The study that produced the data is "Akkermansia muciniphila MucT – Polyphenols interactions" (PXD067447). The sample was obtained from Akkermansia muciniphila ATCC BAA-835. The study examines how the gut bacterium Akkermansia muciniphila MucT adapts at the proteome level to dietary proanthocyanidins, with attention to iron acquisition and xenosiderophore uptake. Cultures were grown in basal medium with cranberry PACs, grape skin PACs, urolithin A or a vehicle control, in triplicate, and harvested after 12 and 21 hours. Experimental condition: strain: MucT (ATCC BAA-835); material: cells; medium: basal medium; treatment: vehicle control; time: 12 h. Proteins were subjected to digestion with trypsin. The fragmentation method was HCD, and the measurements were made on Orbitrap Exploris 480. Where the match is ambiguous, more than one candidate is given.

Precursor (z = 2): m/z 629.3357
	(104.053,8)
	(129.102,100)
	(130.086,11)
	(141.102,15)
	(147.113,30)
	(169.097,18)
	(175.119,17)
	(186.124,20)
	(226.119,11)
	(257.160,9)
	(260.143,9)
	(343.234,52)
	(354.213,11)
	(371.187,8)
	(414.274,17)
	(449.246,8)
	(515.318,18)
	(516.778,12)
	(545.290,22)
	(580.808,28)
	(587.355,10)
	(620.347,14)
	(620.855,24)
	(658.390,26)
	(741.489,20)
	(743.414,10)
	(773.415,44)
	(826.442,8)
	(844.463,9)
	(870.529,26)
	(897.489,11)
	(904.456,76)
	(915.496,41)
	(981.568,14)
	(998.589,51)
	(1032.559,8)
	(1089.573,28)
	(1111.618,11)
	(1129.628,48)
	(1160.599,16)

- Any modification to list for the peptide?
  No.

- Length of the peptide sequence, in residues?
  It contains 12 residues.

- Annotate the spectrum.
  104.053 → imm M
141.102 → a2
169.097 → b2
175.119 → y1
226.119 → b3
257.160 → int(AGK)
354.213 → b4
516.778 → y9^2+
545.290 → y10^2+
580.808 → y11^2+
587.355 → y5
658.390 → y6
773.415 → y7
904.456 → y8
1032.559 → y9
1089.573 → y10
1160.599 → y11

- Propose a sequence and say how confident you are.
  {"PAGKMDAALVER": 0.99}